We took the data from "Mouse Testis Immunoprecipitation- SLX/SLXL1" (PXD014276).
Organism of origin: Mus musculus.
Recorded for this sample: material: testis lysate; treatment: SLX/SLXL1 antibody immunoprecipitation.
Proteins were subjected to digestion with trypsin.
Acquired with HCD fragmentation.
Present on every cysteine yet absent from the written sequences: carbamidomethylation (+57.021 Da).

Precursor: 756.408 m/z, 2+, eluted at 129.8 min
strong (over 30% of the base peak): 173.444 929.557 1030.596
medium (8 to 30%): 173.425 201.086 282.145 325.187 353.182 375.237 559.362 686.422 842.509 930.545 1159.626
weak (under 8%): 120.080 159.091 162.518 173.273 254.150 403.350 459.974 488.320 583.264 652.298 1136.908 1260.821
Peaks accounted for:
m/z 375.24: y3 +SLR
m/z 488.32: y4 +I
m/z 559.36: y5 +A
m/z 842.51: y8 +SPV
m/z 929.56: y9 +S
m/z 1030.60: y10 +T
m/z 1159.63: y11 +E
m/z 282.15: b3 +[Gln->pyro-Glu]-QGL
m/z 353.18: b4 +A
m/z 583.26: b6 +ET
m/z 652.30: b7-H2O
m/z 254.15: a3
m/z 325.19: a4
m/z 201.09: int AE
Candidate sequences: {"[Gln->pyro-Glu]-QGLAETSSPVAISLR": "99%"}
Chemical formula: C65H110N18O23; Theoretical neutral mass: 1510.7991 Da; Intensity explained: 52%; Bond coverage: 8 of 14; Protein match: Pericentriolar material 1 protein (Pcm1, Q9R0L6); Organism: Mus musculus